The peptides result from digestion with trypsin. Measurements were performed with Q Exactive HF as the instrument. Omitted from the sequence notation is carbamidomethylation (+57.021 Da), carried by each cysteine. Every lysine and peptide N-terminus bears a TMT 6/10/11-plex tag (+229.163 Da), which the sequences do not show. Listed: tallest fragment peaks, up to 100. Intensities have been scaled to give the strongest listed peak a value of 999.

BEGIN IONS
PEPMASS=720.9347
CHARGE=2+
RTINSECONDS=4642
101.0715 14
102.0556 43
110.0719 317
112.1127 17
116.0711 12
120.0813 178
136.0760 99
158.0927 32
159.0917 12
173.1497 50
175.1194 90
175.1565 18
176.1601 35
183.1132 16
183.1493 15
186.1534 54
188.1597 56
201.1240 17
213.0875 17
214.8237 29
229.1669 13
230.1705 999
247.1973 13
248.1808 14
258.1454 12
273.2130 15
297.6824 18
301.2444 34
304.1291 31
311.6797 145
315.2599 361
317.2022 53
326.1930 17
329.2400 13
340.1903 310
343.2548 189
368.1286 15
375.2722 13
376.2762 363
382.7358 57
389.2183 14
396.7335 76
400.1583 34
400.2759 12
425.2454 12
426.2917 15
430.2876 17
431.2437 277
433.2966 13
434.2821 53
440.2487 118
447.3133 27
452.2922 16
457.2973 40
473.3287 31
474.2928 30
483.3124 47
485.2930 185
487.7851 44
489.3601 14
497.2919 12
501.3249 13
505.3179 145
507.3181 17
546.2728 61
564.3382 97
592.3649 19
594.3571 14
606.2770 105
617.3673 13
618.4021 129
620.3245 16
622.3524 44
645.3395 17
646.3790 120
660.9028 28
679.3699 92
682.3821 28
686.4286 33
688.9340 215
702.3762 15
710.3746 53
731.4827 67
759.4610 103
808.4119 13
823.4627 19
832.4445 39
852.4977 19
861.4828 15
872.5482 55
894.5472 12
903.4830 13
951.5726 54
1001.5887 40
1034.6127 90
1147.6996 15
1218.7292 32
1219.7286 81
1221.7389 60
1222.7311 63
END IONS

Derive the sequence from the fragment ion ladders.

The neutral mass calculated from the precursor m/z 720.9347 and charge 2+ is 1439.855 Da.

Series: y; read from: C-terminus; start: water plus a proton (19.018):
y1 376.2762: +357.2584 = K(+229.16)
y2 505.3179: +129.0417 = E
y3 618.4021: +113.0842 = L/I
y4 731.4827: +113.0806 = L/I
y5 894.5472: +163.0645 = Y
y6 951.5726: +57.0254 = G
Subtract the last y ion from the whole peptide (MH+): 489.29 = tentatively L/I + M(+15.99), or P + Y, after taking off the terminal +229.16, order unknown

Reading from the N-terminal end, the b series starts at a proton (1.007):
b1 343.2548: +342.2475 = L/I with the terminal +229.16
b? 710.3746: +367.1198 = a gap that this step does not resolve
b? 823.4627: +113.0881 = L/I
Last b -> MH+ - H2O (whole peptide): 599.39 = a gap that this step does not resolve

The complement of y 951.5726 lies 147.04 from b 343.2548: M(+15.99)

The peptide in the match is IM[Oxidation]GYIIEK, at 1439.846 Da by calculation. Note that the steps do not separate L from I.

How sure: 99%
What each peak is: imm E = 102.0556, imm Y = 136.0760, intact tag = 230.1705, a1 = 315.2599, b1 = 343.2548, internal M[Oxidation]GY = 368.1286, y1 = 376.2762, b2-CH4SO = 426.2917, b3-CH4SO = 483.3124, y2 = 505.3179, y3 = 618.4021, b4-CH4SO = 646.3790, a4 = 682.3821, prec-CH4SO^2+ = 688.9340, b4 = 710.3746, y4 = 731.4827, b5-CH4SO = 759.4610, b5 = 823.4627, b6-CH4SO = 872.5482, y5 = 894.5472, y6 = 951.5726, b7-CH4SO = 1001.5887, y7-CH4SO = 1034.6127